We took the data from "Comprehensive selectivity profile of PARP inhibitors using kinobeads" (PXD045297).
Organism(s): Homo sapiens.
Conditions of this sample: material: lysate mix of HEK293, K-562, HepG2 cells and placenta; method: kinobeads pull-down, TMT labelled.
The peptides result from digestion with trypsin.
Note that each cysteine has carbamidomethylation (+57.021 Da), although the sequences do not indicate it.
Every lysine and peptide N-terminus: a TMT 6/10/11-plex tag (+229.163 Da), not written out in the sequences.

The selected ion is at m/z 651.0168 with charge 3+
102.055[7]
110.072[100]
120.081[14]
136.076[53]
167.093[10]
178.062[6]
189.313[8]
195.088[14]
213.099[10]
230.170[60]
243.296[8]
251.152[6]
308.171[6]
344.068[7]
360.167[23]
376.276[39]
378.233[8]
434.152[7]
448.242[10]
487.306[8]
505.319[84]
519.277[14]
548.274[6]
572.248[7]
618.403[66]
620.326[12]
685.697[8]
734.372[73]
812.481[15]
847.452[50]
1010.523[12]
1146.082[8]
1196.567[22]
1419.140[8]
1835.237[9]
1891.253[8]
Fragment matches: 376.276 = y1, 505.319 = y2, 618.403 = y3, 378.233 = y4^2, 812.481 = y5, 448.242 = b2, 519.277 = b3, 620.326 = b4, 734.372 = b5, 847.452 = b6, 1010.523 = b7, 1196.567 = b9, 487.306 = y2-H2O, 167.093 = internal GH-CO, 195.088 = internal GH, 251.152 = internal HI, 308.171 = internal GHI, 102.055 = E immonium, 110.072 = H immonium, 136.076 = Y immonium, 230.170 = tag ion
Match: SMATNLYEGHIEK
Match probability: 99%
Chemical formula: C80[13C]8H141N19[15N]2O26S
Theoretical neutral mass: 1950.0286 Da
Mass error: -0.0 ppm
Matched intensity: 83%
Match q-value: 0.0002
From protein: Microtubule-associated serine/threonine-protein kinase 3 (MAST3, O60307)
Species: Homo sapiens
Order not shown by the fragments: S1-M2